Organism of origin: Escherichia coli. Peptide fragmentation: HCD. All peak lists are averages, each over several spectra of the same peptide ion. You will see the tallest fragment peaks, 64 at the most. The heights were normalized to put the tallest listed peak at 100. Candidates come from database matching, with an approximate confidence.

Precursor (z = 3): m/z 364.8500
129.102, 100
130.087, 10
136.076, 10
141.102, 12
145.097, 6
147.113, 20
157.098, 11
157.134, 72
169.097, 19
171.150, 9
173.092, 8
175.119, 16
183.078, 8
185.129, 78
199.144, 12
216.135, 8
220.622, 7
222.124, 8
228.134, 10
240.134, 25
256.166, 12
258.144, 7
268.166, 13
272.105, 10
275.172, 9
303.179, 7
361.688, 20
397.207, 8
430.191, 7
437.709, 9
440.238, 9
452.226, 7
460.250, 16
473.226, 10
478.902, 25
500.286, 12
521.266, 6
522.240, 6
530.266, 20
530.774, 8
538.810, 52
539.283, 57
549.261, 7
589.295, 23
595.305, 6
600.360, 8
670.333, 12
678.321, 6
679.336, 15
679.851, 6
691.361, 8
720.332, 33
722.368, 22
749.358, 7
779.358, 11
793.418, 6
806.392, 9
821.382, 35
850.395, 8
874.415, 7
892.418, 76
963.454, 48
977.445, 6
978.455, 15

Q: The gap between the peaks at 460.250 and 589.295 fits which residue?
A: Gap 129.045: glutamate (E), residue mass 129.043.

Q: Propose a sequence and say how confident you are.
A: IAATM[+15.9949]ENAQK
Reliability: 99%

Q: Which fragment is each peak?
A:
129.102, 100 y1-18
130.087, 10 y1-17
136.076, 10 none
141.102, 12 none
145.097, 6 none
147.113, 20 y1
157.098, 11 none
157.134, 72 a2
169.097, 19 none
171.150, 9 none
173.092, 8 none
175.119, 16 none
183.078, 8 none
185.129, 78 b2
199.144, 12 none
216.135, 8 none
220.622, 7 none
222.124, 8 none
228.134, 10 none
240.134, 25 none
256.166, 12 b3
258.144, 7 y2-17
268.166, 13 none
272.105, 10 none
275.172, 9 y2
303.179, 7 none
361.688, 20 none
397.207, 8 none
430.191, 7 none
437.709, 9 none
440.238, 9 none
452.226, 7 none
460.250, 16 y4
473.226, 10 none
478.902, 25 none
500.286, 12 none
521.266, 6 none
522.240, 6 none
530.266, 20 none
530.774, 8 none
538.810, 52 none
539.283, 57 none
549.261, 7 none
589.295, 23 y5
595.305, 6 none
600.360, 8 none
670.333, 12 none
678.321, 6 none
679.336, 15 none
679.851, 6 none
691.361, 8 none
720.332, 33 none
722.368, 22 none
749.358, 7 none
779.358, 11 none
793.418, 6 none
806.392, 9 none
821.382, 35 none
850.395, 8 none
874.415, 7 none
892.418, 76 none
963.454, 48 none
977.445, 6 none
978.455, 15 none

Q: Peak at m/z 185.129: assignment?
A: For m/z 185.129, the assignment is b2: the first 2 residues (IA), charge 1+.

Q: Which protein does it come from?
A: Maltose/maltodextrin-binding periplasmic protein (malE, P0AEX9), residues 343 to 352.

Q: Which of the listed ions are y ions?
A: y1, y2, y4 and y5.